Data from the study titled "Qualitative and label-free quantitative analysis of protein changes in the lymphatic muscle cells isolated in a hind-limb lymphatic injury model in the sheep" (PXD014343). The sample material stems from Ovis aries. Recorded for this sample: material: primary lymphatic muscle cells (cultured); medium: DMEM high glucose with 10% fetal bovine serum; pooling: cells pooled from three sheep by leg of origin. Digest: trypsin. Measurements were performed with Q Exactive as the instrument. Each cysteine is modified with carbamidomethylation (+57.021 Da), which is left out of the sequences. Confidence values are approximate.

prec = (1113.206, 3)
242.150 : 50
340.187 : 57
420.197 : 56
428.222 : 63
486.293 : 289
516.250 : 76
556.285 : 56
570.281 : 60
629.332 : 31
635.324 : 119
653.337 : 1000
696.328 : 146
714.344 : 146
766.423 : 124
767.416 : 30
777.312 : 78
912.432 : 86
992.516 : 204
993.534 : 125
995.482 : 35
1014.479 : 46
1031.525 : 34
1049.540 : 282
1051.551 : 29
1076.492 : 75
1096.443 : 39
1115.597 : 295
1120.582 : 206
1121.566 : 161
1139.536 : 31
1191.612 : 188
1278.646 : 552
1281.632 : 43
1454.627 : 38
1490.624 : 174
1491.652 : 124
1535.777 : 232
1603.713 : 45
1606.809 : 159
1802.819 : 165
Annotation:
428.222 → y4
556.285 → y6 +GA
653.337 → y7 +P
766.423 → y8 +L
992.516 → y10 +PE
1049.540 → y11 +G
1120.582 → y12 +A
1191.612 → y13 +A
1278.646 → y14 +S
1535.777 → y17 +GSI
1606.809 → y18 +A
570.281 → b7
714.344 → b9 +GS
912.432 → b11 +PT
1490.624 → b17
1603.713 → b18 +I
1802.819 → b20 +QA
635.324 → y7-H2O
1031.525 → y11-H2O
696.328 → b9-H2O
995.482 → b12-H2O
1139.536 → b14-H2O
242.150 → internal IQ
340.187 → internal PEL
420.197 → internal PGAGH
Interpretation: LPSGSGAGSPTTGSSMDIQAGSISAAGPELPGAGHSK (highly likely)
Chemical formula: C138H225N41O53S | Monoisotopic mass: 3336.5892 Da | Neutral mass: 3336.596 Da | Order taken from the database: L1-A7, G8-S9, P10-T11, T12-D17, G21-I23, P28-E29, G32-A33, G34-K37